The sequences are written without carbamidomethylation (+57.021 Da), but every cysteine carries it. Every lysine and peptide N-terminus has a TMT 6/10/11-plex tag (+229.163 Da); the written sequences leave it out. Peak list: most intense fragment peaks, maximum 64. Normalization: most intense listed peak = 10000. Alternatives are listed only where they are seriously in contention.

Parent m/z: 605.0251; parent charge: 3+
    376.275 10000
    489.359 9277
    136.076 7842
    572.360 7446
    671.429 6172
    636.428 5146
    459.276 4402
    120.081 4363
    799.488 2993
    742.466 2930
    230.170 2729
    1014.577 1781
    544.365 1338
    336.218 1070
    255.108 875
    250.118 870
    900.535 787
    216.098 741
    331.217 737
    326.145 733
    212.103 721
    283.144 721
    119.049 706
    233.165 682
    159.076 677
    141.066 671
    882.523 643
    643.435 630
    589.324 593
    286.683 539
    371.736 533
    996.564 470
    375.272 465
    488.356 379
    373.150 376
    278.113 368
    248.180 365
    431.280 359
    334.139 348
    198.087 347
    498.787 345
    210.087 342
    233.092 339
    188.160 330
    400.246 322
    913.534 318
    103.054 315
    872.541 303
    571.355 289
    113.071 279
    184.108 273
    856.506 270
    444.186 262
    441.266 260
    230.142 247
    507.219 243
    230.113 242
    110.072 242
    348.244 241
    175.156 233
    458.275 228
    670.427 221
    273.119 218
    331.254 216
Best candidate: TQLVAGTNYFIK (high)
Modifications: only the fixed ones
Calculated monoisotopic mass: 1812.0551 Da
Precursor error: -0.9 ppm
Matched intensity: 86%
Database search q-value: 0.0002
Neutral mass: 1812.053 Da
Stretches of unproven order: none
Assignments:
    376.275 10000 "y1"
    489.359 9277 "y2"
    136.076 7842 "imm(Y)"
    572.360 7446 "b3"
    671.429 6172 "b4"
    636.428 5146 "y3"
    459.276 4402 "b2"
    120.081 4363 "imm(F)"
    799.488 2993 "b6"
    742.466 2930 "b5"
    230.170 2729 "intact tag"
    1014.577 1781 "b8"
    544.365 1338 "a3"
    336.218 1070 "none"
    255.108 875 "internal GTN-H2O"
    250.118 870 "internal NY-CO"
    900.535 787 "b7"
    216.098 741 "internal TN"
    331.217 737 "b1"
    326.145 733 "none"
    212.103 721 "internal AGT-H2O"
    283.144 721 "none"
    119.049 706 "none"
    233.165 682 "none"
    159.076 677 "internal GT"
    141.066 671 "internal GT-H2O"
    882.523 643 "b7-H2O"
    643.435 630 "a4"
    589.324 593 "none"
    286.683 539 "none"
    371.736 533 "none"
    996.564 470 "b8-H2O"
    375.272 465 "none"
    488.356 379 "none"
    373.150 376 "none"
    278.113 368 "internal NY"
    248.180 365 "none"
    431.280 359 "a2"
    334.139 348 "none"
    198.087 347 "internal TN-H2O"
    498.787 345 "y6-H2O++"
    210.087 342 "none"
    233.092 339 "none"
    188.160 330 "none"
    400.246 322 "y4++"
    913.534 318 "y5"
    103.054 315 "none"
    872.541 303 "a7"
    571.355 289 "none"
    113.071 279 "none"
    184.108 273 "none"
    856.506 270 "none"
    444.186 262 "none"
    441.266 260 "b2-H2O"
    230.142 247 "none"
    507.219 243 "none"
    230.113 242 "internal AGT"
    110.072 242 "none"
    348.244 241 "none"
    175.156 233 "none"
    458.275 228 "none"
    670.427 221 "none"
    273.119 218 "internal GTN"
    331.254 216 "none"

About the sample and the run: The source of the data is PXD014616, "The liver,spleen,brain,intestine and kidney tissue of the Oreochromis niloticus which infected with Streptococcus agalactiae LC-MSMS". The specimen is from Oreochromis niloticus niloticus. Digest: trypsin. The spectra come from Q Exactive, and fragmentation was by HCD.